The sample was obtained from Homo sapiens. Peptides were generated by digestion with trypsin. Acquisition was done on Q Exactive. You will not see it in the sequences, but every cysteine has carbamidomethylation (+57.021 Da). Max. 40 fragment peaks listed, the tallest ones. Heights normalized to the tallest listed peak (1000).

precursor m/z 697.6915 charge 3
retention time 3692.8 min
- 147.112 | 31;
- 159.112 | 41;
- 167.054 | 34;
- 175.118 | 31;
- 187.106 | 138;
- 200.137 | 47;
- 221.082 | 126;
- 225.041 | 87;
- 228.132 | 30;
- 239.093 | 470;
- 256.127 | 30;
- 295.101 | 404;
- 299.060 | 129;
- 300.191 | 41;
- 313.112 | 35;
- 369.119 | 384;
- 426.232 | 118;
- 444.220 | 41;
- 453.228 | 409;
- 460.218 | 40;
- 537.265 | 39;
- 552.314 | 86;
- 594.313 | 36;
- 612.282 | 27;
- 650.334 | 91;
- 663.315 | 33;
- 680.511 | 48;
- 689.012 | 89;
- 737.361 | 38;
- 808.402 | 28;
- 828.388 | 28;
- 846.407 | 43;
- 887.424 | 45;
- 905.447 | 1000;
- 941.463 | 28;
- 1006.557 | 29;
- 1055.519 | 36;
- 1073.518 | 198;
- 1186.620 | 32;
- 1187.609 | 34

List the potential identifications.
SVLCSTPTINIPASPFMQK (90%)

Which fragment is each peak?
| m/z | ion |
|---|---|
| 147.112 | y1 |
| 159.112 | a2 |
| 187.106 | b2 |
| 200.137 | internal-IN-CO |
| 228.132 | internal-IN |
| 256.127 | internal-PAS |
| 300.191 | b3 |
| 426.232 | internal-PTIN |
| 444.220 | y8-H2O++ |
| 453.228 | y8++ |
| 460.218 | b4 |
| 650.334 | y5 |
| 737.361 | y6 |
| 808.402 | y7 |
| 828.388 | b8-H2O |
| 846.407 | b8 |
| 887.424 | y16-H2O++ |
| 905.447 | y8 |
| 941.463 | b9-H2O |
| 1055.519 | b10-H2O |
| 1073.518 | b10 |
| 1186.620 | b11 |